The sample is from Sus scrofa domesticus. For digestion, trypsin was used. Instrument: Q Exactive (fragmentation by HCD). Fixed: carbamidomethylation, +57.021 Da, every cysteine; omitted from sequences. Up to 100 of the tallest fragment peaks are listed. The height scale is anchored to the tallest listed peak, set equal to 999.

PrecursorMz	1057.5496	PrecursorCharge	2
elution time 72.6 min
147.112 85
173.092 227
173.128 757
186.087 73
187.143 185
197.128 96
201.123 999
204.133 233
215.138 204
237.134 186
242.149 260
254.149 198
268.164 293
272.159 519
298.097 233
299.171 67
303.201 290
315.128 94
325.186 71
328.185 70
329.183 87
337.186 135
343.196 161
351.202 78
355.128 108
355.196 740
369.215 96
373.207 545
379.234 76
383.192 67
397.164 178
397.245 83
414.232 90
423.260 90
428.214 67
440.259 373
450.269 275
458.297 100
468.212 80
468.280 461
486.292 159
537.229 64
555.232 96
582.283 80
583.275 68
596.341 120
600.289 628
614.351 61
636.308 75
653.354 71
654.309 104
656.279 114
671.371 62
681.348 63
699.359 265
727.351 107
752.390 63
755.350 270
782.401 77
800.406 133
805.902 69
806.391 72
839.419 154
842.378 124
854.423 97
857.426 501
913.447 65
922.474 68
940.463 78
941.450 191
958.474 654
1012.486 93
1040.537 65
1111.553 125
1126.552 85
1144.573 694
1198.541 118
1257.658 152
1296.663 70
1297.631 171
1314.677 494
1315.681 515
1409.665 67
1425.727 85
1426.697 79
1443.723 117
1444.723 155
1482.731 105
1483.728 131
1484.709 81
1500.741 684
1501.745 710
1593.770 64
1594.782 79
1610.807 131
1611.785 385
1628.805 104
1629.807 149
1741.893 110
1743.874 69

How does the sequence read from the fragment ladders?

The uncharged mass of the precursor at m/z 1057.5496 (2+) is 2113.085 Da.

Beginning at water plus a proton (19.018), read the y ions from the C-terminus:
y1 147.112: +128.094 = K
y2 204.133: +57.021 = G
y3 303.201: +99.068 = V
y4 440.259: +137.058 = H
y5 600.289: +160.030 = C(+57.02)
y6 699.359: +99.070 = V
y ion 958.474: +259.115 = a gap that fits C(+57.02) + V, or M + Q (order open)
y ion 1144.573: +186.099 = a gap that fits W, or S + V (order open)
y ion 1443.723: +299.150 = a gap that fits L/I + W (order open)
y ion 1500.741: +57.018 = G
y ion 1628.805: +128.064 = Q
y ion 1741.893: +113.088 = L/I
Mass difference, last y ion to MH+: 372.20 = a gap that this step does not resolve

b-ion ladder, read starting at the N-terminus, from a single proton (1.007):
b2 201.123: +200.116 = a gap that fits L/I + S, or T + V (order open)
b3 272.159: +71.036 = A
b4 373.207: +101.048 = T
b5 486.292: +113.085 = L/I
b6 614.351: +128.059 = Q
b7 671.371: +57.020 = G
b8 800.406: +129.035 = E
b9 857.426: +57.020 = G
b ion 1257.658: +400.232 = a gap that this step does not resolve
b ion 1314.677: +57.019 = G

Given the precursor mass, the b ion at 857.426 and the y ion at 1144.573 break bonds that are 113.10 apart: L/I
Given the precursor mass, the b ion at 1257.658 and the y ion at 958.474 break bonds that are 101.03 apart: T
Given the precursor mass, the b ion at 1314.677 and the y ion at 699.359 break bonds that are 101.06 apart: T

From these steps alone: (200.116 Da)ATLQGEGL(186.099 Da)TGTVCHVGK. Read L as L or I.

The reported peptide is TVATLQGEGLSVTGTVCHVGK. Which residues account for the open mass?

- TV: calculated 200.116, observed 200.116
- SV: calculated 186.100, observed 186.099
Its calculated mass is 2113.084 Da, and the precursor gives 2113.085.

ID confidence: secure, 99%
Fragment ions:
147.112 → y1
173.092 → internal AT
173.128 → a2
186.087 → internal QG
187.143 → internal TL-CO
197.128 → internal TL-H2O
201.123 → b2
204.133 → y2
215.138 → internal TL
237.134 → internal HV
242.149 → internal LQ
254.149 → b3-H2O
272.159 → b3
298.097 → internal CH
299.171 → internal LQG
303.201 → y3
315.128 → internal QGE
325.186 → internal TLQ-H2O
343.196 → internal TLQ
355.196 → b4-H2O
373.207 → b4
397.164 → internal VCH
414.232 → internal ATLQ
428.214 → internal LQGE
440.259 → y4
458.297 → a5
468.280 → b5-H2O
486.292 → b5
596.341 → b6-H2O
600.289 → y5
614.351 → b6
653.354 → b7-H2O
671.371 → b7
699.359 → y6
782.401 → b8-H2O
800.406 → b8
805.902 → y16-H2O++
806.391 → y16-NH3++
839.419 → b9-H2O
857.426 → b9
913.447 → y18-NH3++
940.463 → y9-H2O
941.450 → y9-NH3
958.474 → y9
1126.552 → y11-H2O
1144.573 → y11
1257.658 → b13
1296.663 → b14-H2O
1314.677 → b14
1315.681 → b14 isotope
1425.727 → y14-H2O
1426.697 → y14-NH3
1443.723 → y14
1444.723 → y14 isotope
1482.731 → y15-H2O
1483.728 → y15-NH3
1500.741 → y15
1501.745 → y15 isotope
1610.807 → y16-H2O
1611.785 → y16-NH3
1628.805 → y16
1629.807 → y16 isotope
1741.893 → y17